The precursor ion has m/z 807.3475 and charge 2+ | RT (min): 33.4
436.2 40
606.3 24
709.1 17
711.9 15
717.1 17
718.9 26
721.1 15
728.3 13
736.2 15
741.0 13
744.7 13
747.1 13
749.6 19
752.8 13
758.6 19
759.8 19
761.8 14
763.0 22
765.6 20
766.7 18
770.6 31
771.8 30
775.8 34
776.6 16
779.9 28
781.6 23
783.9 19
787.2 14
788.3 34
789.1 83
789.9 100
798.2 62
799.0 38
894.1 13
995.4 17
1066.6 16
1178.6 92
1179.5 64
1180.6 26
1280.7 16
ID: M(+31.99)GNTPDSASDNLGFR (prob. 40%); alternatively anything else (prob. 60%)
Precursor neutral mass: 1612.680 Da
Fragment annotation:
y5	606.3
y6	721.1
y11	1178.6
b4	436.2
b8-H2O	788.3
b7-H2O or y14-H2O^2	717.1
p-H2O^2	798.2
y11 M+1	1179.5

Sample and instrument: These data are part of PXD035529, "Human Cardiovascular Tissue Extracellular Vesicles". The sample: organism: Homo sapiens; material: carotid artery tissue extracellular vesicles. Cleaved with trypsin. Note that the data were acquired on Orbitrap Fusion Lumos with CID fragmentation. Fragment masses are of low resolution, good to about 0.5 m/z.